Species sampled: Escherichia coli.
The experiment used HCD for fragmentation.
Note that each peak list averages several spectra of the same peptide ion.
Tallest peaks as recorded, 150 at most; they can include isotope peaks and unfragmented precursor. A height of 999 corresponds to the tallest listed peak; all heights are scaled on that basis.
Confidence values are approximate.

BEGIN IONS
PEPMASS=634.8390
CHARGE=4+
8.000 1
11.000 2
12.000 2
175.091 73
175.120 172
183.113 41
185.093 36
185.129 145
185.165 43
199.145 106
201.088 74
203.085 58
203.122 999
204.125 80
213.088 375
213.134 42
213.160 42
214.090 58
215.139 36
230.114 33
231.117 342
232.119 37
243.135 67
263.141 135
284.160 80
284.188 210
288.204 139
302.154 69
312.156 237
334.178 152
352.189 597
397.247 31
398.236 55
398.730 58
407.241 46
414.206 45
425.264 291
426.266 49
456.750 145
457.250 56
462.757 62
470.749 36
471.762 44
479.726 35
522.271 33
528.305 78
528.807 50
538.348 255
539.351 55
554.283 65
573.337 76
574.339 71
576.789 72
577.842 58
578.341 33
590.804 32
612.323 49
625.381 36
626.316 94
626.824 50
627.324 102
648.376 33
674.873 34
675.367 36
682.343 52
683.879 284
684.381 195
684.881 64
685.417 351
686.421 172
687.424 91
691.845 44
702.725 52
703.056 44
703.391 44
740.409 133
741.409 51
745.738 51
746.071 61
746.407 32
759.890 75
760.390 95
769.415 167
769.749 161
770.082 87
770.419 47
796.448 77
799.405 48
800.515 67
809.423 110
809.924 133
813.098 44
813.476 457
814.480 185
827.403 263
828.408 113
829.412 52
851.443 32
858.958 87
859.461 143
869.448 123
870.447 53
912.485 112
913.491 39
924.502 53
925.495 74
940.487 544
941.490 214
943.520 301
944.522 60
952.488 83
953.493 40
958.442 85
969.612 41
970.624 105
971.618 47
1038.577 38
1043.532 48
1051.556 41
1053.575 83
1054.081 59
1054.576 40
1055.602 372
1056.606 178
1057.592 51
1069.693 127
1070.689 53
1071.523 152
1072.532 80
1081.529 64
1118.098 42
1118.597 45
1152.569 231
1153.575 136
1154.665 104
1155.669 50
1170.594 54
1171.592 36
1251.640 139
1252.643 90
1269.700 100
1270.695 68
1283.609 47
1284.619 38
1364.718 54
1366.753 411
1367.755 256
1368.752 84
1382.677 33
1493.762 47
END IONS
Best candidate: VMAEN(deam)GRLNALPDVLEQFIHLR
Posterior probability: 0.80
Alternatives: VMAENGRLN(deam)ALPDVLEQFIHLR, probability 0.20
Peaks accounted for, assuming the first:
175.091 MA-CO internal
175.120 y1
185.093 PD-CO internal
185.129 AL internal
185.165 VL-CO internal
201.088 AE internal
203.085 MA internal
203.122 a2
204.125 a2 M+1
213.088 PD internal
213.134 y3(2+)
213.160 VL internal
214.090 PD internal M+1
215.139 LE-CO internal
231.117 b2
232.119 b2 M+1
243.135 LE internal
288.204 y2
302.154 b3
312.156 PDV internal
398.730 y6-NH3(2+)
407.241 y6(2+)
425.264 y3
426.266 y3 M+1
462.757 y7-H2O(2+)
471.762 y7(2+)
528.305 y8(2+)
528.807 y8(2+) M+1
538.348 y4
539.351 y4 M+1
554.283 PDVLE internal
577.842 y9(2+)
578.341 y9(2+) M+1
674.873 y11-H2O(2+)
675.367 y11-NH3(2+)
682.343 PDVLEQ internal
683.879 y11(2+)
684.381 y11(2+) M+1
684.881 y11(2+) M+2
685.417 y5
686.421 y5 M+1
687.424 y5 M+2
691.845 b13(2+)
702.725 y18(3+)
703.056 y18(3+) M+1
703.391 y18(3+) M+2
745.738 y19(3+)
746.071 y19(3+) M+1
746.407 y19(3+) M+2
769.415 y20(3+)
769.749 y20(3+) M+1
770.082 y20(3+) M+2
770.419 y20(3+) M+3
796.448 y6-NH3
813.098 y21(3+)
813.476 y6
814.480 y6 M+1
924.502 y7-H2O
925.495 y7-NH3
1038.577 y8-NH3
1053.575 y18(2+)
1054.081 y18(2+) M+1
1054.576 y18(2+) M+2
1055.602 y8
1056.606 y8 M+1
1118.098 y19(2+)
1118.597 y19(2+) M+1
1154.665 y9
1155.669 y9 M+1
1170.594 b11
1171.592 b11 M+1
1269.700 y10
1270.695 y10 M+1
1366.753 y11
1367.755 y11 M+1
1368.752 y11 M+2
1382.677 b13